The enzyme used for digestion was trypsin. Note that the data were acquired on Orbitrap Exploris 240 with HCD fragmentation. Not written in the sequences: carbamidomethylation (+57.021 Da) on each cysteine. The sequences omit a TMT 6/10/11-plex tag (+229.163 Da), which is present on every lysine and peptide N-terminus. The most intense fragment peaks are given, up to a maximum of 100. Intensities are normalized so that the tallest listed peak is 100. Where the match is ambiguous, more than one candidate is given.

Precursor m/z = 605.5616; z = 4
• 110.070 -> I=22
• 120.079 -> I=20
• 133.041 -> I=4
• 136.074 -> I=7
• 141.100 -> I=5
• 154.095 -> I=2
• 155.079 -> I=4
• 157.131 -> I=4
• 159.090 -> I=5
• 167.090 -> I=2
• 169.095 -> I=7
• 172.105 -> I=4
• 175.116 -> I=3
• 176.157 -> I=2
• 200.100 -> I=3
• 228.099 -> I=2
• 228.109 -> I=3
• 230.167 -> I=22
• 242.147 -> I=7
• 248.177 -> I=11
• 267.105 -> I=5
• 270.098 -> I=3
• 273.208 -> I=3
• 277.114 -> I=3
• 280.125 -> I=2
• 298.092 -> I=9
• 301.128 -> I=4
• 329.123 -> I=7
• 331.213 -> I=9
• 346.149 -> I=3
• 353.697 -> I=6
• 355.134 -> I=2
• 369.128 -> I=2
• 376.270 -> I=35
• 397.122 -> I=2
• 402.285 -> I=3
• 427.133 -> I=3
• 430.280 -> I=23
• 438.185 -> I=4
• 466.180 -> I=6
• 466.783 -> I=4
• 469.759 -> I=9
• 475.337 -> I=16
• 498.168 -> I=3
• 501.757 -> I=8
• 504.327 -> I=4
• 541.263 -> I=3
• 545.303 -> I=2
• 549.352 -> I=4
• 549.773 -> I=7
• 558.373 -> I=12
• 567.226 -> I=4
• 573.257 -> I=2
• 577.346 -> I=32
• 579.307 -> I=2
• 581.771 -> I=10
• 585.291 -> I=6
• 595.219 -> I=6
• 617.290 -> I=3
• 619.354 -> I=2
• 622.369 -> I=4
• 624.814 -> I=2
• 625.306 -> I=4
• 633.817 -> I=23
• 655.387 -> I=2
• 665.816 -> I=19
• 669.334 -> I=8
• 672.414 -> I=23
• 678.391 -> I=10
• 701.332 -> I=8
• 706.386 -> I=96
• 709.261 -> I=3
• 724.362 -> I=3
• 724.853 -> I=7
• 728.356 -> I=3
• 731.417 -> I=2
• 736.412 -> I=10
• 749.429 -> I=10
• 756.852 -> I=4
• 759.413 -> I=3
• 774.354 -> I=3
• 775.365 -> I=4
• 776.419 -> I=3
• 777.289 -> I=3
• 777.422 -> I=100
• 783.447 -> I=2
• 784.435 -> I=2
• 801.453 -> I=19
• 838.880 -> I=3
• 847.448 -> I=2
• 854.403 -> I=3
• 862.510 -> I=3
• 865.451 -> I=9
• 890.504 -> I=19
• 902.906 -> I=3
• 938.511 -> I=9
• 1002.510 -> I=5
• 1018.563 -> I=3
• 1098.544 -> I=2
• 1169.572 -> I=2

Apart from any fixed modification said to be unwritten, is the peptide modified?
Yes. Mods: oxidation on M15.

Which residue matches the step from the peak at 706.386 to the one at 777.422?
Gap: 71.036 | Match: alanine (A) | Residue mass: 71.037

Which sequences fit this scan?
{"TVFEALQAPACHENM(+15.99)VK": 0.99}

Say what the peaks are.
{"y1": 376.27, "y2": 475.34, "y3": 622.37, "y4": 736.41, "y5": 865.45, "y6": 1002.51, "y6²⁺": 501.76, "y7²⁺": 581.77, "y8²⁺": 617.29, "y9²⁺": 665.82, "y10²⁺": 701.33, "b1": 331.21, "b2": 430.28, "b3": 577.35, "b4": 706.39, "b5": 777.42, "b6": 890.50, "b7": 1018.56, "y3-CH4SO": 558.37, "y4-CH4SO": 672.41, "y5-CH4SO": 801.45, "y5-H2O": 847.45, "y6-CH4SO": 938.51, "y6-CH4SO²⁺": 469.76, "y7-CH4SO": 1098.54, "y7-CH4SO²⁺": 549.77, "y7-NH3²⁺": 573.26, "y8-CH4SO": 1169.57, "y8-CH4SO²⁺": 585.29, "y9-CH4SO²⁺": 633.82, "y10-CH4SO²⁺": 669.33, "y11-NH3²⁺": 756.85, "b5-H2O": 759.41, "a2": 402.29, "a3": 549.35, "a4": 678.39, "a5": 749.43, "a6": 862.51, "int. AP-CO": 141.10, "int. AP": 169.10, "int. QA-CO": 172.11, "int. QA": 200.10, "int. LQ": 242.15, "int. HE": 267.11, "int. CH-CO": 270.10, "int. FE": 277.11, "int. CH": 298.09, "int. PAC": 329.12, "int. ACH": 369.13, "int. CHE": 427.13, "int. PACH": 466.18, "int. ACHE": 498.17, "int. PACHE": 595.22, "int. PACHEN": 709.26, "imm H": 110.07, "imm F": 120.08, "imm C(cam)": 133.04, "tag ion": 230.17}

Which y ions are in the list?
y1, y2, y3, y4, y5, y6, y7, y8, y9 and y10.